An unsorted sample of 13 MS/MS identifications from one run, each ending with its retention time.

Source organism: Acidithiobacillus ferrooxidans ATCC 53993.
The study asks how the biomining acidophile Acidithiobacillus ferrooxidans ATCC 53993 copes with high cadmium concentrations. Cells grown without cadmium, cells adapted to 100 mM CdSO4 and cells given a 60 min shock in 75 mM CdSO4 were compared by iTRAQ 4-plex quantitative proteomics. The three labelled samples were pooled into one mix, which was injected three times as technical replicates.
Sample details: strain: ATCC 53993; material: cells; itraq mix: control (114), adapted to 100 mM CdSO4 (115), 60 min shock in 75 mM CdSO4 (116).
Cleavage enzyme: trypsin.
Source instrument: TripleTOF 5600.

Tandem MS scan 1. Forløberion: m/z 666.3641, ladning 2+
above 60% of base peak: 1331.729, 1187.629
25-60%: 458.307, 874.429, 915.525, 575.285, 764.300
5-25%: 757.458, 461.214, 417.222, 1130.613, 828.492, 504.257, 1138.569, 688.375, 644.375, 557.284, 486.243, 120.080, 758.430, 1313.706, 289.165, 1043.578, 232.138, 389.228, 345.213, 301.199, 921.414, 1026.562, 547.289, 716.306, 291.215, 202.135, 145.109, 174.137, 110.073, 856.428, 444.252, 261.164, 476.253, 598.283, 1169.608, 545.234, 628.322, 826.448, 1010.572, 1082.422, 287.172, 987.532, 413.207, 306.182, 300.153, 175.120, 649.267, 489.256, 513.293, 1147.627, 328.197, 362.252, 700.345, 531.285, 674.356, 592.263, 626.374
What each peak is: 145.11 intact tag | 174.14 a1 | 175.12 y1 | 202.14 b1 | 232.14 y2 | 261.16 a2 | 289.17 b2 | 300.15 internal LAD | 328.20 y3-17 | 389.23 a3 | 417.22 b3 | 458.31 y4 | 486.24 b4-18 | 504.26 b4 | 513.29 y10-18^2+ | 557.28 b5-18 | 575.29 b5 | 626.37 y6-18 | 644.38 y6 | 688.38 b6 | 757.46 y7 | 828.49 y8 | 856.43 b8-18 | 874.43 b8 | 915.53 y9 | 987.53 b9 | 1026.56 y10-17 | 1043.58 y10 | 1130.61 y11
Proposed sequence: (+144.10)-GSQSALADLLGR
ID confidence: very strong, 99%
RT: 98.8 min

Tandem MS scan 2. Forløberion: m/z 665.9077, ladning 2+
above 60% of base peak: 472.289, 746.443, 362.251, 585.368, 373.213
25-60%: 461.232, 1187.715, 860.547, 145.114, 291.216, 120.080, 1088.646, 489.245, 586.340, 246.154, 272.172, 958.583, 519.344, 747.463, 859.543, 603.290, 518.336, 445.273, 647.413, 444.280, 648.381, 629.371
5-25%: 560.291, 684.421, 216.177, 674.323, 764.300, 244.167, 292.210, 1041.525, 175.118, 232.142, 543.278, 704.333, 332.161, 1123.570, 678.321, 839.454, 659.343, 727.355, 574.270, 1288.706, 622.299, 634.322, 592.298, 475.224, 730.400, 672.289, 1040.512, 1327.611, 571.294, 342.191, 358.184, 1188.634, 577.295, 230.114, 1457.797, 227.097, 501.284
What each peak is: 291.22 y1 | 362.25 y2 | 373.21 b2 | 472.29 b3 | 518.34 y4 | 585.37 b4 | 629.37 y5-18 | 746.44 y6 | 859.54 y7 | 958.58 y8
Proposed sequence: (+144.10)-VEVLVEGVAK(+144.10)
ID confidence: very strong, 99%
RT: 87.6 min

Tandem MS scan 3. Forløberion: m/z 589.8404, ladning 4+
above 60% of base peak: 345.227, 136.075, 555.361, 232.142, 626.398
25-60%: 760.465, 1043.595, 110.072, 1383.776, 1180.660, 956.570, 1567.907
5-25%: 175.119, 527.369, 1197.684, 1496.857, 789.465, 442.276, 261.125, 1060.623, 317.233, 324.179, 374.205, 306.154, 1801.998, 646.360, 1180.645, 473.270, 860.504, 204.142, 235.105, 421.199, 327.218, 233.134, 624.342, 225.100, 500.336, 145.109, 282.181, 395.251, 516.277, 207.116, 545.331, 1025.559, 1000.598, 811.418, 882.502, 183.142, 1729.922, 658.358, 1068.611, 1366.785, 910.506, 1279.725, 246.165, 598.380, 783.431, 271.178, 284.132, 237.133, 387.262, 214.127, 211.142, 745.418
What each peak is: 110.07 H immonium | 136.08 Y immonium | 145.11 intact tag | 175.12 y1 | 211.14 internal IP | 225.10 internal HS | 232.14 b1 | 235.11 internal AY | 237.13 internal VH | 261.13 internal PY | 271.18 y2-17 | 282.18 internal PLA | 317.23 a2 | 327.22 b2-18 | 345.23 b2 | 374.21 internal PYI | 442.28 b3 | 527.37 a4 | 555.36 b4 | 626.40 b5 | 760.47 y6 | 789.47 b6 | 860.50 b7 | 956.57 y8-17 | 1043.60 y9-17 | 1060.62 b9 | 1180.66 y10-17 | 1197.68 y10 | 1279.73 y11-17 | 1366.79 y12-17 | 1383.78 b12 | 1496.86 y13 | 1567.91 y14 | 1802.00 y16
Proposed sequence: (+144.10)-SIPLAYALSVHSGRPYIVLR
ID confidence: very strong, 99%
RT: 130.5 min

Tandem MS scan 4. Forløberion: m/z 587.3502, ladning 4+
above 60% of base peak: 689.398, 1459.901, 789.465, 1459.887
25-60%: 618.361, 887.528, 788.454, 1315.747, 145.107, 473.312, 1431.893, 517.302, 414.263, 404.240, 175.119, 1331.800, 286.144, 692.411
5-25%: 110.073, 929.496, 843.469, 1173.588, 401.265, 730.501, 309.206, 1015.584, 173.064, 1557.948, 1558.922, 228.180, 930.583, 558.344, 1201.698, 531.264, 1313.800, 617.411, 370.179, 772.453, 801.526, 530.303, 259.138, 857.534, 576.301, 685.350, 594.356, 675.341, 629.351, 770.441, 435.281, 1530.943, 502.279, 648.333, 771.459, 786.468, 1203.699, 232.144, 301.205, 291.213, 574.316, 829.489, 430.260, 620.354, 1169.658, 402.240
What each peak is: 145.11 intact tag | 175.12 y1 | 232.14 b1 | 259.14 y2-17 | 517.30 y4 | 530.30 internal K(+144.10)EQ | 617.41 b3 | 618.36 y5 | 689.40 y6 | 730.50 b4 | 770.44 y7-18 | 771.46 b10-17^2+ | 788.45 y7 | 887.53 y8 | 930.58 b6 | 1015.58 y9 | 1313.80 b8-18 | 1331.80 b8 | 1431.89 a9 | 1459.89 b9
Proposed sequence: (+144.10)-SLK(+144.10)LAEK(+144.10)EQVVATLQTR
ID confidence: very strong, 99%
RT: 88.6 min

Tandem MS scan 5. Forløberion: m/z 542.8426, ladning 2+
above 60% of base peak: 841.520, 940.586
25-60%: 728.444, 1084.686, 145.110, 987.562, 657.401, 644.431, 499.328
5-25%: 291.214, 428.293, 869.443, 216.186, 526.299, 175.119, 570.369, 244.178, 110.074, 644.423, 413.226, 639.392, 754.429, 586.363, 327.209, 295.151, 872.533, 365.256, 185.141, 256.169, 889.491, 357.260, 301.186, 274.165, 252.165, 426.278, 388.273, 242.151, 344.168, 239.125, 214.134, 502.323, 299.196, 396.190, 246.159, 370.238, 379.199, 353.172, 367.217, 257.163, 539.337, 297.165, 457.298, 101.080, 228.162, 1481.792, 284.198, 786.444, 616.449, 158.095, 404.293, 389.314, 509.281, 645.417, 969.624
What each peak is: 145.11 intact tag | 158.10 y1-17 | 175.12 y1 | 216.19 a1 | 244.18 b1 | 257.16 y2-17 | 357.26 b2 | 428.29 b3 | 499.33 b4 | 570.37 b5 | 586.36 y5 | 657.40 y6 | 728.44 y7 | 841.52 y8 | 1084.69 p
Proposed sequence: (+144.10)-VLAAALQVR
ID confidence: very strong, 99%
RT: 86.8 min

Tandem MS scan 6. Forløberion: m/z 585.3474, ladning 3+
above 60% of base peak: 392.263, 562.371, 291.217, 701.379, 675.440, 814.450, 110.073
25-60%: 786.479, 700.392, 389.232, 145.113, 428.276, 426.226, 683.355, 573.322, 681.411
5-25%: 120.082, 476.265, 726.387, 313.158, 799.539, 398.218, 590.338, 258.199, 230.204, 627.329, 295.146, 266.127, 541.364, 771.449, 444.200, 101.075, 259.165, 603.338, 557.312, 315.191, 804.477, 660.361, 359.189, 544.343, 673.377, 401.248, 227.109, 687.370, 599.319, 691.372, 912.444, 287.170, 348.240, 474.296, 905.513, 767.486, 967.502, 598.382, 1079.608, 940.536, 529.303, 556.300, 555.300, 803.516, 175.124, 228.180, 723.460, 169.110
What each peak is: 110.07 H immonium | 266.13 internal HQ | 291.22 y1 | 389.23 b2 | 392.26 y2 | 476.27 b7^2+ | 555.30 b4-18 | 562.37 y4 | 573.32 b4 | 673.38 b11-17^2+ | 675.44 y5 | 683.36 b5-18 | 701.38 b5 | 786.48 y6-17 | 803.52 y6 | 814.45 b6
Proposed sequence: (+144.10)-LMPSQLHQIGITK(+144.10)
ID confidence: very strong, 99%
RT: 92.0 min

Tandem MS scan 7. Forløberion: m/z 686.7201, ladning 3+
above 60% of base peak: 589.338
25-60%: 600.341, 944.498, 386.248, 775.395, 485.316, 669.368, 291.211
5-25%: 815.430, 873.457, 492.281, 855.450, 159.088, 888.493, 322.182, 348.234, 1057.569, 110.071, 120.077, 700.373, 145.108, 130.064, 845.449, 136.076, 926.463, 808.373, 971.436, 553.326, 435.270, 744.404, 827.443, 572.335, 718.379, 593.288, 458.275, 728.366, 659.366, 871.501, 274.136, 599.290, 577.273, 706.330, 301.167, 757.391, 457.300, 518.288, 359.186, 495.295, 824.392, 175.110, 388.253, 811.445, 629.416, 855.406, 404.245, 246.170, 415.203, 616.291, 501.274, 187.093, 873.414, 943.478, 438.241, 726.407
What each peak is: 145.11 intact tag | 159.09 W immonium | 291.21 y1 | 348.23 y2 | 386.25 b3 | 435.27 y3 | 485.32 b4 | 492.28 y4 | 589.34 y5 | 600.34 b5 | 669.37 b6-18 | 700.37 y6-18 | 718.38 y6 | 757.39 y7-18 | 775.40 y7 | 855.45 b7-18 | 873.46 b7 | 888.49 y8 | 926.46 b8-18 | 944.50 b8 | 1057.57 b9
Proposed sequence: (+144.10)-VAAVDSWALLLGEPGSGK(+144.10)
ID confidence: very strong, 99%
RT: 146.1 min

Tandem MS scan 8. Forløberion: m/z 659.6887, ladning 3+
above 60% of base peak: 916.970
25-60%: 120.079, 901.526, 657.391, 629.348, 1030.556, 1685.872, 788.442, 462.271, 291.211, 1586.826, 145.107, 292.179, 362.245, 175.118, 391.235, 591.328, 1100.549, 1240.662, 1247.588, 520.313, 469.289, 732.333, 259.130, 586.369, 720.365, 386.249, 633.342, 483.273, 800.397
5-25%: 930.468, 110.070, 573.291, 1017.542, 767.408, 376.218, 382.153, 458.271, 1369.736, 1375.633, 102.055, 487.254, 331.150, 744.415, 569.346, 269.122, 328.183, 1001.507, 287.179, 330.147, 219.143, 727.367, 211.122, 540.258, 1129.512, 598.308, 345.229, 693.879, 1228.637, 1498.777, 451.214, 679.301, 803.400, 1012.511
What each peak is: 102.06 E immonium | 120.08 F immonium | 145.11 intact tag | 175.12 y1 | 292.18 b1 | 345.23 y3 | 569.35 y5-17 | 586.37 y5 | 591.33 b4 | 629.35 y11^2+ | 693.88 y12^2+ | 720.37 b5 | 788.44 y7 | 901.53 y8 | 930.47 b7-17 | 1030.56 y9 | 1240.66 y11-17 | 1369.74 y12-17 | 1498.78 y13-17 | 1586.83 y14 | 1685.87 y15
Proposed sequence: (+144.10)-FVAEEAREIMAQLGIR
ID confidence: very strong, 99%
RT: 170.5 min

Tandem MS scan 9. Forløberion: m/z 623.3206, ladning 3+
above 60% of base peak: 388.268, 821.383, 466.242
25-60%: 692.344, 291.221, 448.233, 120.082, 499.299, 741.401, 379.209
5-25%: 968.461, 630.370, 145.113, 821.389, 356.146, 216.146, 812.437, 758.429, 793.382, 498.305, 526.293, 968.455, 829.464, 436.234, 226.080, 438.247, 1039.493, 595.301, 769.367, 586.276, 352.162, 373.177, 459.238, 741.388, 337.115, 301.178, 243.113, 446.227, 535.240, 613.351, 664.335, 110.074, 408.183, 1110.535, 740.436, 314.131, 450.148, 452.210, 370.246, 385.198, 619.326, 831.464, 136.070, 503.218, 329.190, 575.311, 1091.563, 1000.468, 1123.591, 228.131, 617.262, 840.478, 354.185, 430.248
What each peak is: 120.08 F immonium | 216.15 b1 | 356.15 internal PEE | 379.21 b2 | 388.27 y2 | 438.25 a3 | 448.23 b3-18 | 466.24 b3 | 499.30 y3-17 | 503.22 internal PEEF | 613.35 y4-17 | 630.37 y4 | 692.34 b5 | 741.40 y5-17 | 758.43 y5 | 793.38 a6 | 812.44 y6-17 | 821.38 b6 | 829.46 y6 | 968.46 b7 | 1039.49 b8 | 1110.54 b9
Proposed sequence: (+144.10)-AYSPEEFAAQNQPK(+144.10)
ID confidence: very strong, 99%
RT: 64.9 min

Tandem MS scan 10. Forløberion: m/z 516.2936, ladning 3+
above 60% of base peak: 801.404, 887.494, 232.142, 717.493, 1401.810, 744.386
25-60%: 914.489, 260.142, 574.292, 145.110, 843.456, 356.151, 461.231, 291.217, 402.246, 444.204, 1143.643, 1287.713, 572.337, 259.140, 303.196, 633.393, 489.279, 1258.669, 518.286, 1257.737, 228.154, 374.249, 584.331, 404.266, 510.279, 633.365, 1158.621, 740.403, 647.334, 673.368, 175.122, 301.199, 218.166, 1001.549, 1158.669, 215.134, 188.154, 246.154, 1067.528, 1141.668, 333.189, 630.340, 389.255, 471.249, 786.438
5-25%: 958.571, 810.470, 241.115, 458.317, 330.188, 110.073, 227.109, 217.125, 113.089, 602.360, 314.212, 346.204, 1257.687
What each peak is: 145.11 intact tag | 175.12 y1 | 232.14 a1 | 259.14 y2-17 | 333.19 a2 | 389.26 y3 | 402.25 b5^2+ | 518.29 y4 | 633.39 b3 | 647.33 y5 | 744.39 y6 | 801.40 y7 | 914.49 y8 | 1158.62 b8
Proposed sequence: (+144.10)-DTK(+144.10)LGPEEITR
ID confidence: very strong, 99%
RT: 49.6 min

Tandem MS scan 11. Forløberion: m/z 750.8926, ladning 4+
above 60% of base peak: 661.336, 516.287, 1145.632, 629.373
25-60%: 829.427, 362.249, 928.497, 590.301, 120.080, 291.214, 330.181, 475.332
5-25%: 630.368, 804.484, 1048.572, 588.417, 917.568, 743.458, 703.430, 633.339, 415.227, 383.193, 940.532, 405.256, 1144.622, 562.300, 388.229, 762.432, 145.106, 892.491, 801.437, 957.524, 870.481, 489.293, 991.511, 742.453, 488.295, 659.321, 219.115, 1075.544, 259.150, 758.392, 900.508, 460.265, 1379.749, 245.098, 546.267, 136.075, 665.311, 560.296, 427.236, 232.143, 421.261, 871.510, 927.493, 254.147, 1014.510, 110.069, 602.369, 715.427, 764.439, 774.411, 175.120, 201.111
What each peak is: 120.08 F immonium | 136.08 Y immonium | 259.15 b1 | 291.21 y1 | 330.18 b2 | 362.25 y2 | 415.23 internal PAVF | 427.24 b3 | 475.33 y3 | 588.42 y4 | 590.30 b4 | 633.34 a5 | 661.34 b5 | 703.43 y5 | 758.39 b6 | 804.48 y6 | 829.43 b7 | 917.57 y7 | 928.50 b8 | 1075.54 b9
Proposed sequence: (+144.10)-NAPYAPAVFATSFGAEDMVLTDLIAK(+144.10)
ID confidence: very strong, 99%
Likely interfering peptide: (+144.10)-SVGQLIQSFPGVEVLEFVR/3 at m/z 750.08, with 388.23 b3 | 516.29 b4 | 629.37 b5 | 742.45 b6 | 1144.62 y10
RT: 187.6 min

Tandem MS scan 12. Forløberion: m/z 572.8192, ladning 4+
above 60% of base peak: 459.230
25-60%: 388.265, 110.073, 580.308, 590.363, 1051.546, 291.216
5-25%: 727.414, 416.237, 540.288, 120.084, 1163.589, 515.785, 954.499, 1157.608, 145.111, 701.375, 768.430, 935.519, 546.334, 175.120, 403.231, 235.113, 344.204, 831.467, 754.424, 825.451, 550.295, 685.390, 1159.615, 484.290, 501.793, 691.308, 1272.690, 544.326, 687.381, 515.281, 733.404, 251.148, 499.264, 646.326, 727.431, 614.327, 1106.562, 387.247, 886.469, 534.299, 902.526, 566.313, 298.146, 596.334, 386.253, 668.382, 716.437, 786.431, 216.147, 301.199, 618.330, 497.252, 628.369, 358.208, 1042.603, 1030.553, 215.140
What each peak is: 291.22 y1 | 388.27 y2 | 416.24 b5^2+ | 515.79 b7^2+ | 546.33 y4 | 580.31 b8^2+ | 628.37 y5-17 | 701.38 b10^2+ | 716.44 b4 | 831.47 b5 | 902.53 b6 | 1030.55 b7 | 1159.62 b8 | 1272.69 b9
Proposed sequence: (+144.10)-EGK(+144.10)LDAQEIEIEVSAPK(+144.10)
ID confidence: very strong, 99%
RT: 93.3 min

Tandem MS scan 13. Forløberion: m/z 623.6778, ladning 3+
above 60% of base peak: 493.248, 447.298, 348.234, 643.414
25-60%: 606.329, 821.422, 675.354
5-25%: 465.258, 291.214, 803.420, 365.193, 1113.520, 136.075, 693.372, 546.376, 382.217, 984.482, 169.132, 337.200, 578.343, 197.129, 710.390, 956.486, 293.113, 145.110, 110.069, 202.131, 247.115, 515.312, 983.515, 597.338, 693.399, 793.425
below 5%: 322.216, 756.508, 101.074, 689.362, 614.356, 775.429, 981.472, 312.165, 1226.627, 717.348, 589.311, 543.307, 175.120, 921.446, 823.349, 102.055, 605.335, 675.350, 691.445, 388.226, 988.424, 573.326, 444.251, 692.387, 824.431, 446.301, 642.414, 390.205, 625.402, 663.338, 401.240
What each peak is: 102.06 E immonium | 136.08 Y immonium | 145.11 intact tag | 169.13 internal PV-28 | 197.13 internal PV | 202.13 b1 | 291.21 y1 | 293.11 internal YE | 322.22 y5^2+ | 337.20 a2 | 348.23 y2 | 365.19 b2 | 447.30 y3 | 465.26 a3 | 493.25 b3 | 546.38 y4 | 578.34 a4 | 589.31 b4-17 | 606.33 b4 | 643.41 y5 | 675.35 b5-18 | 693.37 b5 | 756.51 y6 | 793.43 a6 | 803.42 b6-18 | 821.42 b6 | 956.49 a7 | 984.48 b7 | 1113.52 b8 | 1226.63 b9
Proposed sequence: (+144.10)-GYQISQYELPVVGK(+144.10)
ID confidence: very strong, 99%
RT: 107.7 min